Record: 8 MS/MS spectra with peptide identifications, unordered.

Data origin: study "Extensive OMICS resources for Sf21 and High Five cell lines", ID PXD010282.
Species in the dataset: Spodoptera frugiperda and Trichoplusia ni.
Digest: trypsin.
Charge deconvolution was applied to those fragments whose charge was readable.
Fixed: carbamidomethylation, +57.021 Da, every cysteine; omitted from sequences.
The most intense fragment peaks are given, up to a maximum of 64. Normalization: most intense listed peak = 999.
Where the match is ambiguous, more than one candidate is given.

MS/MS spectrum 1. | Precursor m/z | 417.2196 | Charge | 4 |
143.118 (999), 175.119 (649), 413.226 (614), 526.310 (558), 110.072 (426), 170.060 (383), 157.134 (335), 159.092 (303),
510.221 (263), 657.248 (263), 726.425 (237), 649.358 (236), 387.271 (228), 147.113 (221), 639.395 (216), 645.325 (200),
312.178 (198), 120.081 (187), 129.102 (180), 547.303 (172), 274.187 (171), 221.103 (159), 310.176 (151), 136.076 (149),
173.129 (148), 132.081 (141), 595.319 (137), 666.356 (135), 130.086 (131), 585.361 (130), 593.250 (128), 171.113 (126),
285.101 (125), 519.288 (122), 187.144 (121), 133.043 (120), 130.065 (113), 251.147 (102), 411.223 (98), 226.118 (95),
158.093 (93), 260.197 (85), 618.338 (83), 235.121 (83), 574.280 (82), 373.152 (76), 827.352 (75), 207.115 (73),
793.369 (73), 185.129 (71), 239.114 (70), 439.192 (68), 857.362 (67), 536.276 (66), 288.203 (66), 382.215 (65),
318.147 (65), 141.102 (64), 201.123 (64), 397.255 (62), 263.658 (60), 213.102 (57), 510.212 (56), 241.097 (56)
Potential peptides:
1. GLM(+15.99)HPQM(+15.99)LSILTHR, firm, 99%
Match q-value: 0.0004 | Observed mass: 1664.849 Da
Ion assignments:
143.118 → a2
175.119 → y1
413.226 → y3
526.310 → y4
110.072 → Imm-H
726.425 → y6
639.395 → y5
312.178 → y2
221.103 → int. TH-H2O
173.129 → int. LS-CO
171.113 → b2
285.101 → int. M(+15.99)H
226.118 → int. PQ
158.093 → y1-NH3
235.121 → int. HP
373.152 → int. PQM(+15.99)
827.352 → b7
207.115 → y3++
239.114 → int. TH
318.147 → b3
201.123 → int. LS
263.658 → y4++
510.212 → int. M(+15.99)HPQ

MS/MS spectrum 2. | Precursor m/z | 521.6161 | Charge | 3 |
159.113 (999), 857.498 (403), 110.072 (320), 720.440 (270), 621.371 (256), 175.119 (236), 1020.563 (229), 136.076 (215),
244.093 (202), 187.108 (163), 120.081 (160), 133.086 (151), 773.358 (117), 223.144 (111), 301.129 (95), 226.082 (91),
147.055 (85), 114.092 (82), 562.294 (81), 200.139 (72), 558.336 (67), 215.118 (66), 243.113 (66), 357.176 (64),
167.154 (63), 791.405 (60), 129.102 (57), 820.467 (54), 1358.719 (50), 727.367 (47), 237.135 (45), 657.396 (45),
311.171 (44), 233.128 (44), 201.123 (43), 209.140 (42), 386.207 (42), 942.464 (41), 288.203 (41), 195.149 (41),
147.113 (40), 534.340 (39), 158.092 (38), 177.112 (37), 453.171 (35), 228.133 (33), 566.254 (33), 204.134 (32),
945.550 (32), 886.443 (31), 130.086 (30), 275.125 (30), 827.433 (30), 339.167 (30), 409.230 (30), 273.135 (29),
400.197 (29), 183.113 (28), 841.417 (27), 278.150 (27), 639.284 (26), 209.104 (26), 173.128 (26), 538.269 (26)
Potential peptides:
1. SVENIYHVSFLVR, firm, 98%
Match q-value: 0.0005 | From protein: Non-structural maintenance of chromosomes element 4 (LOC118278580, A0A2H1WAW9) | Observed mass: 1561.826 Da
Ion assignments:
159.113 → a2
857.498 → y7
110.072 → Imm-H
720.440 → y6
621.371 → y5
175.119 → y1
1020.563 → y8
136.076 → Imm-Y
244.093 → int. EN
187.108 → b2
120.081 → Imm-F
301.129 → int. YH
226.082 → int. EN-H2O
200.139 → int. NI-CO
357.176 → int. ENI
1358.719 → y11-H2O
237.135 → int. HV
209.140 → int. HV-CO
942.464 → b8
534.340 → y4
158.092 → y1-NH3
228.133 → int. NI
339.167 → int. ENI-H2O
273.135 → int. YH-CO
400.197 → int. YHV

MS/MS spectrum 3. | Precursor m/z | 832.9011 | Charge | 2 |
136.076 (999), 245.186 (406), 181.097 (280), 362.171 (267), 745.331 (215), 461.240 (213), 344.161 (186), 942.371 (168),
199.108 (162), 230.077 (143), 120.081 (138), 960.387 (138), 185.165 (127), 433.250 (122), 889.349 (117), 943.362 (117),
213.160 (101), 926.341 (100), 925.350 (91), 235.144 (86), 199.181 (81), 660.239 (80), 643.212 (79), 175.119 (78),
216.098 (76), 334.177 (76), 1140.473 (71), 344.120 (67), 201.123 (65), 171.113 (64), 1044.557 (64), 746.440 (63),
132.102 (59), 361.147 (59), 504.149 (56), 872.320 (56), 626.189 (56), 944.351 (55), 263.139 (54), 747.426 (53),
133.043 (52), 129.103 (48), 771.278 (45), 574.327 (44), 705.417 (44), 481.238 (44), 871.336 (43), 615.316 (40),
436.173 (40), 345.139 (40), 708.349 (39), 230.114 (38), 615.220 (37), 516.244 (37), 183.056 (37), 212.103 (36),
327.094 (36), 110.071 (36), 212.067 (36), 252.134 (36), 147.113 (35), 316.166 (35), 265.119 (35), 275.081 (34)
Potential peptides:
1. DNNCGVQTAPTYVLI, firm, 99%
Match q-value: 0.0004 | Observed mass: 1663.788 Da
Ion assignments:
136.076 → Imm-Y
245.186 → y2
181.097 → int. PT-H2O
362.171 → int. PTY
461.240 → int. PTYV
344.161 → int. PTY-H2O
942.371 → b9-H2O
199.108 → int. PT
230.077 → b2
960.387 → b9
185.165 → int. VL-CO
889.349 → b8
943.362 → b9-NH3
213.160 → int. VL
235.144 → int. YV-CO
660.239 → b6
643.212 → b6-NH3
1140.473 → b11-H2O
344.120 → b3
171.113 → int. PT-CO
132.102 → y1
504.149 → b4
872.320 → b8-NH3
263.139 → int. YV
133.043 → Imm-C(cam)
771.278 → b7-NH3
574.327 → int. PTYVL
705.417 → y6
871.336 → b8-H2O
230.114 → int. QT
212.103 → int. QT-H2O
327.094 → b3-NH3
212.067 → b2-H2O
265.119 → int. TY
275.081 → int. NC

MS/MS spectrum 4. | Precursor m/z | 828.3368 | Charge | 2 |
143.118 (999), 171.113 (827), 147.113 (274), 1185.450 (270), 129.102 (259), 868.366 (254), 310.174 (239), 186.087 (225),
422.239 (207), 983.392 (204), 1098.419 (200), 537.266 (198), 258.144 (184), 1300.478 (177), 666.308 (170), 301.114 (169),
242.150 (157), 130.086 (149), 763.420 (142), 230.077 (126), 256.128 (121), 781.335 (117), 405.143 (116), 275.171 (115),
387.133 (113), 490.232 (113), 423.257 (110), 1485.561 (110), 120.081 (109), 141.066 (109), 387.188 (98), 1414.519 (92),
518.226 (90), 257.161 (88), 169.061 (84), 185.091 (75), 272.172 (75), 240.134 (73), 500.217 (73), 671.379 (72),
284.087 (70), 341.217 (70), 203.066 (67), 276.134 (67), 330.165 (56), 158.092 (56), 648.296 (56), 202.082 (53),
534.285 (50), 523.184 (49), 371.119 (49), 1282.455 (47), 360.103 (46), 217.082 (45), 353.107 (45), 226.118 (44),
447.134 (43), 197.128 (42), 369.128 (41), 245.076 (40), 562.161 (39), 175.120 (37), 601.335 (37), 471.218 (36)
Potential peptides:
1. AVANDSDDSDEDFQK, firm, 99%
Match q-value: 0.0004 | Observed mass: 1654.659 Da
Ion assignments:
143.118 → a2
171.113 → b2
147.113 → y1
1185.450 → y10
129.102 → y1-H2O
868.366 → y7
186.087 → int. AN
422.239 → y3
983.392 → y8
1098.419 → y9
537.266 → y4
258.144 → y2-NH3
1300.478 → y11
666.308 → y5
301.114 → int. AND
242.150 → b3
130.086 → y1-NH3
230.077 → int. ND
781.335 → y6
275.171 → y2
1485.561 → y13
120.081 → Imm-F
1414.519 → y12
257.161 → y2-H2O
203.066 → int. DS
276.134 → int. FQ
158.092 → int. AN-CO
648.296 → y5-H2O
202.082 → int. ND-CO
360.103 → int. DED
217.082 → int. DE-CO
447.134 → int. DSDE
245.076 → int. DE
471.218 → b5

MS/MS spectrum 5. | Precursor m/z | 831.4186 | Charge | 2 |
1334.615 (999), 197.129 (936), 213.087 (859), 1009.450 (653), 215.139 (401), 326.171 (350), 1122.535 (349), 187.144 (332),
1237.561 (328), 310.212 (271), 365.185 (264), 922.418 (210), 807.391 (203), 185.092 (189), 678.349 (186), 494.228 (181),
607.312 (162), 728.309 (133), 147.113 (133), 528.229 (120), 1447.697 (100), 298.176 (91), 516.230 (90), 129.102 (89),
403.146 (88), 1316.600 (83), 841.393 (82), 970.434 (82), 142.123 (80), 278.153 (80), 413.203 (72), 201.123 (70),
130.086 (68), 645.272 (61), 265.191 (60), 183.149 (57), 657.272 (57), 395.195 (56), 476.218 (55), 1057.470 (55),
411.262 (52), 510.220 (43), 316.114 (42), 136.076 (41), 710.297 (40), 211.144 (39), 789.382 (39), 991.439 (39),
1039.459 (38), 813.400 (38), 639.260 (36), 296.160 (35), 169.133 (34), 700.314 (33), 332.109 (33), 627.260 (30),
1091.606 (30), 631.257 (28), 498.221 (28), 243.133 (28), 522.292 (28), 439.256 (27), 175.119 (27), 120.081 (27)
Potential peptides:
1. ITLPDISDEALESMK, firm, 99%
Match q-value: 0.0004 | Observed mass: 1660.823 Da
Ion assignments:
1334.615 → y12
197.129 → b2-H2O
213.087 → int. PD
1009.450 → y9
215.139 → b2
326.171 → int. LPD
1122.535 → y10
187.144 → a2
1237.561 → y11
310.212 → b3-H2O
365.185 → y3
922.418 → y8
807.391 → y7
185.092 → int. PD-CO
678.349 → y6
494.228 → y4
607.312 → y5
147.113 → y1
528.229 → int. PDISD
1447.697 → y13
129.102 → y1-H2O
403.146 → int. SDEA
1316.600 → y12-H2O
278.153 → y2
413.203 → int. PDIS
201.123 → int. IS
130.086 → y1-NH3
183.149 → int. LP-CO
657.272 → int. PDISDE
395.195 → y7-H2O++
476.218 → y4-H2O
316.114 → int. DEA
211.144 → int. LP
789.382 → y7-H2O
991.439 → y9-H2O
332.109 → int. SDE
243.133 → int. LE
522.292 → b5-H2O
439.256 → int. LPDI

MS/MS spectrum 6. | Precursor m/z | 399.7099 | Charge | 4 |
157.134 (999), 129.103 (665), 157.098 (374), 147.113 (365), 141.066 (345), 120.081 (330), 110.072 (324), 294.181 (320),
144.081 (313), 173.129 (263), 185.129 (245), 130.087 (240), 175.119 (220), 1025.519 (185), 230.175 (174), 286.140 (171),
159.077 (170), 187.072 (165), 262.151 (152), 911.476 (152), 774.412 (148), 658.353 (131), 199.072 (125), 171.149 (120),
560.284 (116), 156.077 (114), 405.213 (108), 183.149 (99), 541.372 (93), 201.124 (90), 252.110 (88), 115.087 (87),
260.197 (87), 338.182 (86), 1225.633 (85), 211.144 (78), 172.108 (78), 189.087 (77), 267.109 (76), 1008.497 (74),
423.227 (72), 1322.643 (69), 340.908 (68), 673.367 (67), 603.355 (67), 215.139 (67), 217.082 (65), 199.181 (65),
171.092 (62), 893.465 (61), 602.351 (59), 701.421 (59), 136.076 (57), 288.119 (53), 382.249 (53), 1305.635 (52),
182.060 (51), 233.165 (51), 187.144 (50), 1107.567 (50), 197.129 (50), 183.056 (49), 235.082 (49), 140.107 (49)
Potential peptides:
1. ALADTVNHTLHEFK, firm, 99%
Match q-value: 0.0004 | Observed mass: 1594.810 Da
Ion assignments:
157.134 → a2
129.103 → y1-H2O
147.113 → y1
120.081 → Imm-F
110.072 → Imm-H
294.181 → y2
173.129 → int. TV-CO
185.129 → b2
130.087 → y1-NH3
1025.519 → y8
159.077 → int. AD-CO
187.072 → int. AD
911.476 → y7
774.412 → y6
199.072 → int. DT-H2O
560.284 → y4
405.213 → y3-H2O
201.124 → int. TV
252.110 → int. NH
1225.633 → y10
189.087 → int. DT-CO
267.109 → int. HE
1008.497 → y8-NH3
423.227 → y3
1322.643 → y11-H2O
673.367 → y5
215.139 → int. TL
217.082 → int. DT
893.465 → y7-H2O
288.119 → int. ADT
187.144 → int. TL-CO
1107.567 → y9-NH3
197.129 → int. TL-H2O

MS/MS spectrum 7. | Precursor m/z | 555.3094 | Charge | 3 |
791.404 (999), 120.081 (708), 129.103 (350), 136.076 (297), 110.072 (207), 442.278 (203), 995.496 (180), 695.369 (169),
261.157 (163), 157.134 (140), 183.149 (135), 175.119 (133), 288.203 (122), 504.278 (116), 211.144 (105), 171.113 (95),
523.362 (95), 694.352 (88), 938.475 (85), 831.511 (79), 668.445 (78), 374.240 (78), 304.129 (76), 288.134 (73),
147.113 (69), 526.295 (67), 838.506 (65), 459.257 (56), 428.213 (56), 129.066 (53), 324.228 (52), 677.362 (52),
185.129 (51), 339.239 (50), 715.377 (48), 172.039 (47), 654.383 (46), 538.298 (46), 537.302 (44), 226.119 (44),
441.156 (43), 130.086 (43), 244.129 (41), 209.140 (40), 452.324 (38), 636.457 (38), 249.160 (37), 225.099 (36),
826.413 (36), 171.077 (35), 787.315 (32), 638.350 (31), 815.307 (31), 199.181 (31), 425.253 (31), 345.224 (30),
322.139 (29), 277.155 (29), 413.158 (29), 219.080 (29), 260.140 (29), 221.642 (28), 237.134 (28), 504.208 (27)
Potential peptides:
1. ALKPILSDMGTYLNK, firm, 99%
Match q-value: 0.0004 | Observed mass: 1662.906 Da
Ion assignments:
129.103 → y1-H2O
136.076 → Imm-Y
695.369 → y6
261.157 → y2
157.134 → a2
523.362 → b5
374.240 → y3
304.129 → int. GTY-H2O
147.113 → y1
838.506 → b8
324.228 → int. PIL
677.362 → y6-H2O
185.129 → b2
339.239 → int. LKP
537.302 → y4
130.086 → y1-NH3
244.129 → y2-NH3
452.324 → int. LKPI
826.413 → y7
638.350 → y5
322.139 → int. GTY

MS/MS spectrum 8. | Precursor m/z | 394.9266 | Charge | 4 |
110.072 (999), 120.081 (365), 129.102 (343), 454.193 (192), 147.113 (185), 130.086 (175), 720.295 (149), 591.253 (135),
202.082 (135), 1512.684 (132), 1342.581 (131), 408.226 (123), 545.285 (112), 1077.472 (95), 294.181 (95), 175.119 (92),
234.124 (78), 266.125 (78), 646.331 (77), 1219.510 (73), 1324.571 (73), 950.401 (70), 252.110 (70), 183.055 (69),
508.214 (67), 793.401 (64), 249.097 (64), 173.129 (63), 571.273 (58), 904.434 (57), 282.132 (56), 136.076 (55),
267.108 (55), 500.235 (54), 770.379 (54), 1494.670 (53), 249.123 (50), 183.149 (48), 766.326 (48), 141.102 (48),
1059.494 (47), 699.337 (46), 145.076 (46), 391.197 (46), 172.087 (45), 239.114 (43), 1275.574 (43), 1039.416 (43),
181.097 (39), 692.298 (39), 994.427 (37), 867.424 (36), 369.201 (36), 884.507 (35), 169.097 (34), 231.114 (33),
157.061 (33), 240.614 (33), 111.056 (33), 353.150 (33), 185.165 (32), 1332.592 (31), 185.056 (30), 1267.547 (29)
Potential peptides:
1. M(+15.99)PGSEHEFTHNFK, firm, 98%
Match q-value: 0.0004 | Observed mass: 1575.677 Da
Ion assignments:
110.072 → Imm-H
120.081 → Imm-F
129.102 → y1-H2O
454.193 → b5-CH4SO
147.113 → y1
130.086 → y1-NH3
720.295 → b7-CH4SO
591.253 → b6-CH4SO
408.226 → y3
545.285 → y4
294.181 → y2
646.331 → y5
1219.510 → b11-CH4SO
252.110 → int. HN
508.214 → int. PGSEH
793.401 → y6
249.097 → int. EH-H2O
904.434 → y7-H2O
267.108 → int. EH
249.123 → int. FT
1059.494 → y8
391.197 → y3-NH3
239.114 → int. TH
1275.574 → y10
181.097 → b2-CH4SO
231.114 → int. FT-H2O
1332.592 → y11